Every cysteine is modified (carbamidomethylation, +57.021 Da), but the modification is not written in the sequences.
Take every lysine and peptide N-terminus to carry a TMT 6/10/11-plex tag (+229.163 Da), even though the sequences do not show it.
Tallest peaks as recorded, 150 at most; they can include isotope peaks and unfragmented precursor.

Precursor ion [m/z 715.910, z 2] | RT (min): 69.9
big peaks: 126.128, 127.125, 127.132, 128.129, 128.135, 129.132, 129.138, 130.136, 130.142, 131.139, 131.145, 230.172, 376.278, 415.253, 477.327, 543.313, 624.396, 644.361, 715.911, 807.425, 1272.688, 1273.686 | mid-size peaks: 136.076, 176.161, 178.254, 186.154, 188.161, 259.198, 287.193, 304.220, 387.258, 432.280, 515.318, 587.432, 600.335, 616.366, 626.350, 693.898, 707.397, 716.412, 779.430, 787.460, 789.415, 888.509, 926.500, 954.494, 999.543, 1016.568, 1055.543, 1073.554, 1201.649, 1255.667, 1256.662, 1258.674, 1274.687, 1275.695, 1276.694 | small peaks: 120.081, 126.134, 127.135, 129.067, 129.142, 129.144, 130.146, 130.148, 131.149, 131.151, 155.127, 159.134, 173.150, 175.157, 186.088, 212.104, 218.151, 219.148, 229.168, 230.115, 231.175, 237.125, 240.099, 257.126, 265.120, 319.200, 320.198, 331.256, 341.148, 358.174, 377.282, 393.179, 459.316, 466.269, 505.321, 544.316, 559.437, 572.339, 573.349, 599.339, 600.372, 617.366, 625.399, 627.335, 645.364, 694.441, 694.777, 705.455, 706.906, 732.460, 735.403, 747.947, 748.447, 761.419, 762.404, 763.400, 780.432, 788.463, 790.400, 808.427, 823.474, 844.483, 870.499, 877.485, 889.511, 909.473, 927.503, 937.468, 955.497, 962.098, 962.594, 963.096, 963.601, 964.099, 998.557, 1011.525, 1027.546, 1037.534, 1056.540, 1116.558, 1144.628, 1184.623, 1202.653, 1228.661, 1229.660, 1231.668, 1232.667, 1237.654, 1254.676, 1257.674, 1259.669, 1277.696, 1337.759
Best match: GQQTYFTK 99%
PTMs: only the fixed ones
Monoisotopic mass: 1429.7971 Da
Intensity explained: 81%
Backbone bonds with an ion: 7 of 7
From protein: Transcriptional regulator, LysR family (Dhaf_1148, B8G0Z2)
Observed mass: 1429.805 Da
Residues whose order the peaks leave open: none
Peak labels:
230.17	whole tag
130.14	reporter
129.13	reporter
129.14	reporter
130.14	reporter
715.91	p++
131.14	reporter
131.15	reporter
128.14	reporter
126.13	reporter
127.13	reporter
127.13	reporter
128.13	reporter
644.36	b4+
543.31	b3+
807.43	b5+
415.25	b2+
376.28	y1+
477.33	y2+
624.40	y3+
287.19	b1+
779.43	a5+
954.49	b6+
387.26	a2+
515.32	a3+
787.46	y4+
888.51	y5+
616.37	a4+
716.41	p++ isotope
926.50	a6+
1016.57	y6+
1055.54	b7+
259.20	a1+
626.35	b4-H2O+
789.42	b5-H2O+
136.08	Imm-Y
707.40	p-NH3++
999.54	y6-NH3+
808.43	b5+ isotope
955.50	b6+ isotope
645.36	b4+ isotope
780.43	a5+ isotope
257.13	int QQ
1027.55	a7+
1056.54	b7+ isotope
120.08	Imm-F
1144.63	y7+
706.91	p-H2O++
788.46	y4+ isotope
237.13	int TY-CO
544.32	b3+ isotope
231.18	whole tag isotope
790.40	b5-NH3+
889.51	y5+ isotope
625.40	y3+ isotope
927.50	a6+ isotope
212.10	int QT-H2O
130.15	reporter
377.28	y1+ isotope
129.14	reporter
130.15	reporter
265.12	int TY
998.56	y6-H2O+
870.50	y5-H2O+
937.47	b6-NH3+
129.14	reporter
230.12	int QT
131.15	reporter
131.15	reporter
617.37	a4+ isotope
459.32	y2-H2O+
1037.53	b7-H2O+
358.17	int QQT
127.14	reporter
126.13	reporter
393.18	int QTY
627.34	b4-NH3+

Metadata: The specimen is from Desulfitobacterium hafniense DCB-2. Recorded for this sample: strain: DCB-2; material: cells; extract: OFF-Gel peptide fraction; fraction: 12. Proteolysis was carried out with trypsin. The measurements used Orbitrap Fusion Lumos as the mass spectrometer and HCD for fragmentation.